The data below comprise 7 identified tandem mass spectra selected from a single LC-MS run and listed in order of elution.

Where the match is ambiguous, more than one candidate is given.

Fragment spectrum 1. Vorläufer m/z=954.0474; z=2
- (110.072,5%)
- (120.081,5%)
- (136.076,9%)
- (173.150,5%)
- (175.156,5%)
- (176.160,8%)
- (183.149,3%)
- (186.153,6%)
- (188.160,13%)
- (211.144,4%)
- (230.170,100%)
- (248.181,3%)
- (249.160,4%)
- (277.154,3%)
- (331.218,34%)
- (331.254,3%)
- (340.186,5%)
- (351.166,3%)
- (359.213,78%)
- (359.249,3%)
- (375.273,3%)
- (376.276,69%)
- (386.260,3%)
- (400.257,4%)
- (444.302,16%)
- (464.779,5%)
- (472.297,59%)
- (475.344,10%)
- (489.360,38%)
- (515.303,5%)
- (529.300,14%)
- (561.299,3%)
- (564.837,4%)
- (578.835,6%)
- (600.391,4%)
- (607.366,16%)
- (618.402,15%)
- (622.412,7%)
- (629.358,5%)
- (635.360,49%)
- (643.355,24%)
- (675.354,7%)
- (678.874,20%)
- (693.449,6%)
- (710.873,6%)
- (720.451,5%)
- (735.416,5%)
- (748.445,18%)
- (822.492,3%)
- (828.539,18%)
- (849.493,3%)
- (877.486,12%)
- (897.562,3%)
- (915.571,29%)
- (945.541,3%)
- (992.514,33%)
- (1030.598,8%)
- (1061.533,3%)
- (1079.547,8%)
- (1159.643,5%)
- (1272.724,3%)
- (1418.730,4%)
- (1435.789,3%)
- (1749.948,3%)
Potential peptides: {"(tmt)-ELYLEDSPLELK(tmt)": "99%"}
Explained peaks:
- (110.072,5%) unknown
- (120.081,5%) unknown
- (136.076,9%) imm Y
- (173.150,5%) unknown
- (175.156,5%) unknown
- (176.160,8%) unknown
- (183.149,3%) internal PL-CO
- (186.153,6%) unknown
- (188.160,13%) unknown
- (211.144,4%) internal PL
- (230.170,100%) tag ion
- (248.181,3%) unknown
- (249.160,4%) internal LY-CO
- (277.154,3%) internal LY
- (331.218,34%) a1
- (331.254,3%) unknown
- (340.186,5%) internal PLE
- (351.166,3%) unknown
- (359.213,78%) b1
- (359.249,3%) y1-NH3
- (375.273,3%) unknown
- (376.276,69%) y1
- (386.260,3%) unknown
- (400.257,4%) unknown
- (444.302,16%) a2
- (464.779,5%) unknown
- (472.297,59%) b2
- (475.344,10%) unknown
- (489.360,38%) y2
- (515.303,5%) unknown
- (529.300,14%) unknown
- (561.299,3%) unknown
- (564.837,4%) unknown
- (578.835,6%) unknown
- (600.391,4%) y3-H2O
- (607.366,16%) a3
- (618.402,15%) y3
- (622.412,7%) unknown
- (629.358,5%) unknown
- (635.360,49%) b3
- (643.355,24%) unknown
- (675.354,7%) unknown
- (678.874,20%) unknown
- (693.449,6%) unknown
- (710.873,6%) unknown
- (720.451,5%) a4
- (735.416,5%) unknown
- (748.445,18%) b4
- (822.492,3%) unknown
- (828.539,18%) y5
- (849.493,3%) a5
- (877.486,12%) b5
- (897.562,3%) y6-H2O
- (915.571,29%) y6
- (945.541,3%) unknown
- (992.514,33%) b6
- (1030.598,8%) y7
- (1061.533,3%) b7-H2O
- (1079.547,8%) b7
- (1159.643,5%) y8
- (1272.724,3%) y9
- (1418.730,4%) b10
- (1435.789,3%) y10
- (1749.948,3%) unknown

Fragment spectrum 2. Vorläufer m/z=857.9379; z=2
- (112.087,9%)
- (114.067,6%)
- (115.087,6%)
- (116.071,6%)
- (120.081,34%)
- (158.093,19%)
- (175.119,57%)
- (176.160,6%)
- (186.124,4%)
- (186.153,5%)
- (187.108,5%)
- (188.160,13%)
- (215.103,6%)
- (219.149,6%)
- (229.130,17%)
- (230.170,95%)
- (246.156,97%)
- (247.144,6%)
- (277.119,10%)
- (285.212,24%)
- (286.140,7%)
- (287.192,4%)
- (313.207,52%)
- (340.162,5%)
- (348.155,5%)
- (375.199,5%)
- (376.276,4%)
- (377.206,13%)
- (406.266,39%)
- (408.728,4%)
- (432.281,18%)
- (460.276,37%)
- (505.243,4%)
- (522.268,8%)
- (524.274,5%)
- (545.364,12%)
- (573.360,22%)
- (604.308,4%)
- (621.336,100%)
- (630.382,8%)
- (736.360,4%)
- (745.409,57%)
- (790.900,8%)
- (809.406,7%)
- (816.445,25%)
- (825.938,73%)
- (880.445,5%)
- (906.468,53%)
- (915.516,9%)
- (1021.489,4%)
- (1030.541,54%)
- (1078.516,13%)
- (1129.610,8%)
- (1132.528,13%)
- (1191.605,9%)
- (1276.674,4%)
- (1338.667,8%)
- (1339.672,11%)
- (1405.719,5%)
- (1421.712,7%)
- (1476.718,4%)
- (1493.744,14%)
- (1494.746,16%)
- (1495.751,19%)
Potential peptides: {"(tmt)-M(ox)FLGDAVDVFEAR": "99%"}
Explained peaks:
- (112.087,9%) imm R-NH3
- (114.067,6%) unknown
- (115.087,6%) unknown
- (116.071,6%) unknown
- (120.081,34%) imm F
- (158.093,19%) y1-NH3
- (175.119,57%) y1
- (176.160,6%) unknown
- (186.124,4%) unknown
- (186.153,5%) unknown
- (187.108,5%) unknown
- (188.160,13%) unknown
- (215.103,6%) unknown
- (219.149,6%) unknown
- (229.130,17%) y2-NH3
- (230.170,95%) tag ion
- (246.156,97%) y2
- (247.144,6%) unknown
- (277.119,10%) unknown
- (285.212,24%) unknown
- (286.140,7%) internal LGD
- (287.192,4%) unknown
- (313.207,52%) unknown
- (340.162,5%) unknown
- (348.155,5%) internal FEA
- (375.199,5%) y3
- (376.276,4%) unknown
- (377.206,13%) b1
- (406.266,39%) unknown
- (408.728,4%) unknown
- (432.281,18%) unknown
- (460.276,37%) b2-CH4SO
- (505.243,4%) y4-NH3
- (522.268,8%) y4
- (524.274,5%) b2
- (545.364,12%) unknown
- (573.360,22%) b3-CH4SO
- (604.308,4%) y5-NH3
- (621.336,100%) y5
- (630.382,8%) b4-CH4SO
- (736.360,4%) y6
- (745.409,57%) b5-CH4SO
- (790.900,8%) unknown
- (809.406,7%) b5
- (816.445,25%) b6-CH4SO
- (825.938,73%) precursor-CH4SO++
- (880.445,5%) b6
- (906.468,53%) y8
- (915.516,9%) b7-CH4SO
- (1021.489,4%) y9
- (1030.541,54%) b8-CH4SO
- (1078.516,13%) y10
- (1129.610,8%) b9-CH4SO
- (1132.528,13%) unknown
- (1191.605,9%) y11
- (1276.674,4%) b10-CH4SO
- (1338.667,8%) y12
- (1339.672,11%) y12 M+1
- (1405.719,5%) b11-CH4SO
- (1421.712,7%) unknown
- (1476.718,4%) unknown
- (1493.744,14%) unknown
- (1494.746,16%) unknown
- (1495.751,19%) unknown

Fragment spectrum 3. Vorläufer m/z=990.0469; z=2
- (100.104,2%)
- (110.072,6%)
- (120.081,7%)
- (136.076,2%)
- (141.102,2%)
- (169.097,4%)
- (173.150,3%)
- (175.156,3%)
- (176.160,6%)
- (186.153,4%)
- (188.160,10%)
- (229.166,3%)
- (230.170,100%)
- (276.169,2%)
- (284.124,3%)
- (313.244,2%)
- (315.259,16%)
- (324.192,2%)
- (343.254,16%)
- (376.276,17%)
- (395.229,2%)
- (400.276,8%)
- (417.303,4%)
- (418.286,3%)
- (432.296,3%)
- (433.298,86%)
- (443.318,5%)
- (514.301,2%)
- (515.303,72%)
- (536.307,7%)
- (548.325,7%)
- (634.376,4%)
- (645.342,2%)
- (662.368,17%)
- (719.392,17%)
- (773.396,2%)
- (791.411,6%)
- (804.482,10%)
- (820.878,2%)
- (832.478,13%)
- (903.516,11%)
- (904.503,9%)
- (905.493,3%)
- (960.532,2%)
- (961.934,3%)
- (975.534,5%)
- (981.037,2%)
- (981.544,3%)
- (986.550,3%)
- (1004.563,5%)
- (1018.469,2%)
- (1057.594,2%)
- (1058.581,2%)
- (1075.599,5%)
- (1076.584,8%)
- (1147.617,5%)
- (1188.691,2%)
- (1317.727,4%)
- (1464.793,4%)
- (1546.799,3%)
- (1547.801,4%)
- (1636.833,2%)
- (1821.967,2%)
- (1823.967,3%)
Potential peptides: {"(tmt)-IGDFGLATALENDGK(tmt)": "99%"}
Explained peaks:
- (100.104,2%) unknown
- (110.072,6%) unknown
- (120.081,7%) imm F
- (136.076,2%) unknown
- (141.102,2%) unknown
- (169.097,4%) unknown
- (173.150,3%) unknown
- (175.156,3%) unknown
- (176.160,6%) unknown
- (186.153,4%) unknown
- (188.160,10%) unknown
- (229.166,3%) unknown
- (230.170,100%) tag ion
- (276.169,2%) unknown
- (284.124,3%) unknown
- (313.244,2%) unknown
- (315.259,16%) a1
- (324.192,2%) unknown
- (343.254,16%) b1
- (376.276,17%) y1
- (395.229,2%) unknown
- (400.276,8%) b2
- (417.303,4%) unknown
- (418.286,3%) unknown
- (432.296,3%) unknown
- (433.298,86%) y2
- (443.318,5%) unknown
- (514.301,2%) unknown
- (515.303,72%) b3
- (536.307,7%) unknown
- (548.325,7%) y3
- (634.376,4%) a4
- (645.342,2%) y4-NH3
- (662.368,17%) b4
- (719.392,17%) b5
- (773.396,2%) y5-H2O
- (791.411,6%) y5
- (804.482,10%) a6
- (820.878,2%) unknown
- (832.478,13%) b6
- (903.516,11%) b7
- (904.503,9%) y6
- (905.493,3%) unknown
- (960.532,2%) unknown
- (961.934,3%) unknown
- (975.534,5%) y7
- (981.037,2%) precursor-H2O++
- (981.544,3%) precursor-H2O++ M+1
- (986.550,3%) b8-H2O
- (1004.563,5%) b8
- (1018.469,2%) unknown
- (1057.594,2%) b9-H2O
- (1058.581,2%) unknown
- (1075.599,5%) b9
- (1076.584,8%) y8
- (1147.617,5%) y9
- (1188.691,2%) b10
- (1317.727,4%) b11
- (1464.793,4%) y12
- (1546.799,3%) b13
- (1547.801,4%) b13 M+1
- (1636.833,2%) y14
- (1821.967,2%) unknown
- (1823.967,3%) unknown

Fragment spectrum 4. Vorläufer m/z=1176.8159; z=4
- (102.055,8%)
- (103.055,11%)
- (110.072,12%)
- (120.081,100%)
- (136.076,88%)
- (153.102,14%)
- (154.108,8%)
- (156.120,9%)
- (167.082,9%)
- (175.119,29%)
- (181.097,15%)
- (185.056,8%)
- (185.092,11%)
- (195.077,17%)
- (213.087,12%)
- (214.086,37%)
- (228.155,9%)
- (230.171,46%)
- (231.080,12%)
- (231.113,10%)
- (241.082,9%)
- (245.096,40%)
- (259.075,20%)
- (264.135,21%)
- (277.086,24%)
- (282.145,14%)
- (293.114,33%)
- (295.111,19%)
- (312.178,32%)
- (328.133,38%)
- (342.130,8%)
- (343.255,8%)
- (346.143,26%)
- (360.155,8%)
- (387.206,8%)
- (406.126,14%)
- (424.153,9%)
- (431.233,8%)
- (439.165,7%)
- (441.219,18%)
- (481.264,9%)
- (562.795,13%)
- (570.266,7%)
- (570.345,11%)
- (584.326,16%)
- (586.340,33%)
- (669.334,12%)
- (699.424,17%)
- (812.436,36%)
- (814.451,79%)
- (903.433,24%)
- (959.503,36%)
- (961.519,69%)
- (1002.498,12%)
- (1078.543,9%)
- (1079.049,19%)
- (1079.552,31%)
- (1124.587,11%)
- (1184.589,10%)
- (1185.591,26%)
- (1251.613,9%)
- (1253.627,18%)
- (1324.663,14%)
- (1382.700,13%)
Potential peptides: {"(tmt)-LNEIDFYEAFM(ox)EEPM(ox)TIPDK(tmt)PNSEEEIVSFVEEHR": "99%"}
Explained peaks:
- (102.055,8%) imm E
- (103.055,11%) unknown
- (110.072,12%) imm H
- (120.081,100%) imm F
- (136.076,88%) imm Y
- (153.102,14%) unknown
- (154.108,8%) unknown
- (156.120,9%) unknown
- (167.082,9%) unknown
- (175.119,29%) y1
- (181.097,15%) unknown
- (185.056,8%) unknown
- (185.092,11%) internal PD-CO
- (195.077,17%) unknown
- (213.087,12%) internal PD
- (214.086,37%) unknown
- (228.155,9%) unknown
- (230.171,46%) tag ion
- (231.080,12%) unknown
- (231.113,10%) unknown
- (241.082,9%) unknown
- (245.096,40%) internal PM(ox)
- (259.075,20%) internal M(ox)E-H2O
- (264.135,21%) unknown
- (277.086,24%) internal M(ox)E
- (282.145,14%) unknown
- (293.114,33%) internal YE
- (295.111,19%) internal FM(ox)
- (312.178,32%) y2
- (328.133,38%) internal PM(ox)T-H2O
- (342.130,8%) unknown
- (343.255,8%) b1
- (346.143,26%) internal PM(ox)T
- (360.155,8%) unknown
- (387.206,8%) unknown
- (406.126,14%) internal M(ox)EE
- (424.153,9%) internal FM(ox)E
- (431.233,8%) unknown
- (439.165,7%) unknown
- (441.219,18%) y3
- (481.264,9%) unknown
- (562.795,13%) unknown
- (570.266,7%) y4
- (570.345,11%) internal PDK(tmt)
- (584.326,16%) unknown
- (586.340,33%) b3
- (669.334,12%) y5
- (699.424,17%) b4
- (812.436,36%) unknown
- (814.451,79%) b5
- (903.433,24%) y7
- (959.503,36%) unknown
- (961.519,69%) b6
- (1002.498,12%) y8
- (1078.543,9%) unknown
- (1079.049,19%) unknown
- (1079.552,31%) y16++
- (1124.587,11%) b7
- (1184.589,10%) unknown
- (1185.591,26%) y18++
- (1251.613,9%) unknown
- (1253.627,18%) b8
- (1324.663,14%) b9
- (1382.700,13%) unknown

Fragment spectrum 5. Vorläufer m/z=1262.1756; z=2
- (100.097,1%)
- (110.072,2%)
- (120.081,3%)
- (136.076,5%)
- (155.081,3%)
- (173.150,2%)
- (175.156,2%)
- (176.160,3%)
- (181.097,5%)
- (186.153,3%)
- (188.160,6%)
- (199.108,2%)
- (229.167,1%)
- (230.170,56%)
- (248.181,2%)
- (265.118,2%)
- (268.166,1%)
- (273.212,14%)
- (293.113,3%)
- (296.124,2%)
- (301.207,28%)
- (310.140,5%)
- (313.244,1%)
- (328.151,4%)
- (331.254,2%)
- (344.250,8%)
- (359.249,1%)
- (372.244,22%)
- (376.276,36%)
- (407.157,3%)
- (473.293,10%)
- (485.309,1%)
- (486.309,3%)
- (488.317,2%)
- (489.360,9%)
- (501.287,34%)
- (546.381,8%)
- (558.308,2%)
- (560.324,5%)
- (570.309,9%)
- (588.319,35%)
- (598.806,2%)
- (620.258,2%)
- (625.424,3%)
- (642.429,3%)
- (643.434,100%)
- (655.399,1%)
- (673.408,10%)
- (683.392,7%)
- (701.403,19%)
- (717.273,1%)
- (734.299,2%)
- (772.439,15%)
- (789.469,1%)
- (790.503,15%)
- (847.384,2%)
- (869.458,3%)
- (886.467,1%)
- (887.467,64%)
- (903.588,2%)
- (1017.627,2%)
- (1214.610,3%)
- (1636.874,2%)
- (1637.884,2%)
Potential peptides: {"(tmt)-AAESLADPTEYENLFPGLK(tmt)": "99%"}
Explained peaks:
- (100.097,1%) unknown
- (110.072,2%) unknown
- (120.081,3%) imm F
- (136.076,5%) imm Y
- (155.081,3%) internal PG
- (173.150,2%) unknown
- (175.156,2%) unknown
- (176.160,3%) unknown
- (181.097,5%) internal PT-H2O
- (186.153,3%) unknown
- (188.160,6%) unknown
- (199.108,2%) internal PT
- (229.167,1%) unknown
- (230.170,56%) tag ion
- (248.181,2%) unknown
- (265.118,2%) internal EY-CO
- (268.166,1%) internal PGL
- (273.212,14%) a1
- (293.113,3%) internal EY
- (296.124,2%) unknown
- (301.207,28%) b1
- (310.140,5%) internal PTE-H2O
- (313.244,1%) unknown
- (328.151,4%) internal PTE
- (331.254,2%) unknown
- (344.250,8%) a2
- (359.249,1%) y1-NH3
- (372.244,22%) b2
- (376.276,36%) y1
- (407.157,3%) internal YEN
- (473.293,10%) a3
- (485.309,1%) unknown
- (486.309,3%) unknown
- (488.317,2%) unknown
- (489.360,9%) y2
- (501.287,34%) b3
- (546.381,8%) y3
- (558.308,2%) unknown
- (560.324,5%) a4
- (570.309,9%) b4-H2O
- (588.319,35%) b4
- (598.806,2%) unknown
- (620.258,2%) internal PTEYE
- (625.424,3%) y4-H2O
- (642.429,3%) unknown
- (643.434,100%) y4
- (655.399,1%) unknown
- (673.408,10%) a5
- (683.392,7%) b5-H2O
- (701.403,19%) b5
- (717.273,1%) unknown
- (734.299,2%) internal PTEYEN
- (772.439,15%) b6
- (789.469,1%) unknown
- (790.503,15%) y5
- (847.384,2%) unknown
- (869.458,3%) b7-H2O
- (886.467,1%) unknown
- (887.467,64%) b7
- (903.588,2%) y6
- (1017.627,2%) y7
- (1214.610,3%) b10
- (1636.874,2%) y12
- (1637.884,2%) y12 M+1

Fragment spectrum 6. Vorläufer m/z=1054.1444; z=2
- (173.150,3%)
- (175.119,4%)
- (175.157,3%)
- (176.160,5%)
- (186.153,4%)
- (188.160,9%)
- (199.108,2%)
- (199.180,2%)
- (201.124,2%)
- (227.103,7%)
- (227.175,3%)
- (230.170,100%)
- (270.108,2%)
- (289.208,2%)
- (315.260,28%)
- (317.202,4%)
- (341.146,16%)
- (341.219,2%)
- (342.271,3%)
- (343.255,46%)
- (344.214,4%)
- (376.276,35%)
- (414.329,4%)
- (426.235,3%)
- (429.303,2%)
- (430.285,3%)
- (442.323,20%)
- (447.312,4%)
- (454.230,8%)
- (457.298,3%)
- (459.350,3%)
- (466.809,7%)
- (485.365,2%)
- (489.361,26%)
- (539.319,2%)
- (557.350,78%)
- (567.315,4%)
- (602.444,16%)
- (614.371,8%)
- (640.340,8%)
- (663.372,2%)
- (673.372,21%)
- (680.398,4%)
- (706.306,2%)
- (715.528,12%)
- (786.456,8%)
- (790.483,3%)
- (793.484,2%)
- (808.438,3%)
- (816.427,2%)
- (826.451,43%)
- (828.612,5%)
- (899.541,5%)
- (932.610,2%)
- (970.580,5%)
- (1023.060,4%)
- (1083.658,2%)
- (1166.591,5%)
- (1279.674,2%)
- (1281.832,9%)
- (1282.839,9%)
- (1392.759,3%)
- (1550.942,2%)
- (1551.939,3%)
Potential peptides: {"(tmt)-IVDGPDPENIILILK(tmt)": "99%"}
Explained peaks:
- (173.150,3%) unknown
- (175.119,4%) unknown
- (175.157,3%) unknown
- (176.160,5%) unknown
- (186.153,4%) unknown
- (188.160,9%) unknown
- (199.108,2%) internal PE-CO
- (199.180,2%) internal II-CO
- (201.124,2%) unknown
- (227.103,7%) internal PE
- (227.175,3%) internal II
- (230.170,100%) tag ion
- (270.108,2%) internal DGP
- (289.208,2%) unknown
- (315.260,28%) a1
- (317.202,4%) unknown
- (341.146,16%) internal PEN
- (341.219,2%) internal NII
- (342.271,3%) unknown
- (343.255,46%) b1
- (344.214,4%) unknown
- (376.276,35%) y1
- (414.329,4%) a2
- (426.235,3%) unknown
- (429.303,2%) unknown
- (430.285,3%) unknown
- (442.323,20%) b2
- (447.312,4%) unknown
- (454.230,8%) internal PENI
- (457.298,3%) unknown
- (459.350,3%) unknown
- (466.809,7%) unknown
- (485.365,2%) unknown
- (489.361,26%) y2
- (539.319,2%) unknown
- (557.350,78%) b3
- (567.315,4%) internal PENII
- (602.444,16%) y3
- (614.371,8%) b4
- (640.340,8%) unknown
- (663.372,2%) unknown
- (673.372,21%) unknown
- (680.398,4%) internal PENIIL
- (706.306,2%) unknown
- (715.528,12%) y4
- (786.456,8%) unknown
- (790.483,3%) unknown
- (793.484,2%) unknown
- (808.438,3%) b6-H2O
- (816.427,2%) unknown
- (826.451,43%) b6
- (828.612,5%) y5
- (899.541,5%) unknown
- (932.610,2%) unknown
- (970.580,5%) unknown
- (1023.060,4%) unknown
- (1083.658,2%) unknown
- (1166.591,5%) b9
- (1279.674,2%) b10
- (1281.832,9%) y9
- (1282.839,9%) y9 M+1
- (1392.759,3%) b11
- (1550.942,2%) y12
- (1551.939,3%) y12 M+1

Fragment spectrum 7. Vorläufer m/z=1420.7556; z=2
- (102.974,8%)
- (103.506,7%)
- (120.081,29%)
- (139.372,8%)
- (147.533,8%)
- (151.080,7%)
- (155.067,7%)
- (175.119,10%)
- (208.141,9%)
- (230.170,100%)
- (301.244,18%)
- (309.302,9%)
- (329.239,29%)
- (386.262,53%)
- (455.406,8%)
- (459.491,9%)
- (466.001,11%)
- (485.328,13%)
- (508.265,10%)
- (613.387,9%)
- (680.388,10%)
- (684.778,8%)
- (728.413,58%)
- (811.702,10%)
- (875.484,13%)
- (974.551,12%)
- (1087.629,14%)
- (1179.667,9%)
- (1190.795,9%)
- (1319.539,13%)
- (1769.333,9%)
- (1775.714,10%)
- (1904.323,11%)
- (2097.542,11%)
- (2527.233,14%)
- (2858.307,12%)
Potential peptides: {"(tmt)-VGVQDFVLLENFTSEAAFIENLR": "90%"}
Explained peaks:
- (102.974,8%) unknown
- (103.506,7%) unknown
- (120.081,29%) imm F
- (139.372,8%) unknown
- (147.533,8%) unknown
- (151.080,7%) unknown
- (155.067,7%) unknown
- (175.119,10%) y1
- (208.141,9%) unknown
- (230.170,100%) tag ion
- (301.244,18%) a1
- (309.302,9%) unknown
- (329.239,29%) b1
- (386.262,53%) b2
- (455.406,8%) unknown
- (459.491,9%) unknown
- (466.001,11%) unknown
- (485.328,13%) b3
- (508.265,10%) unknown
- (613.387,9%) b4
- (680.388,10%) unknown
- (684.778,8%) unknown
- (728.413,58%) b5
- (811.702,10%) unknown
- (875.484,13%) b6
- (974.551,12%) b7
- (1087.629,14%) b8
- (1179.667,9%) unknown
- (1190.795,9%) unknown
- (1319.539,13%) unknown
- (1769.333,9%) unknown
- (1775.714,10%) unknown
- (1904.323,11%) unknown
- (2097.542,11%) unknown
- (2527.233,14%) unknown
- (2858.307,12%) unknown

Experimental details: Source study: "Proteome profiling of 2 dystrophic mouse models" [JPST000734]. The sample was obtained from Mus musculus. Sample conditions: strain: C57BL/6 background; material: tibialis anterior muscle; health: mixed: healthy and Duchenne muscular dystrophy models; multiplexed genotypes: wild type, mdx, mdx52 (3 mice each); fraction: IEF fraction 17. Proteolytic enzyme: trypsin. Acquisition: HCD on Q Exactive.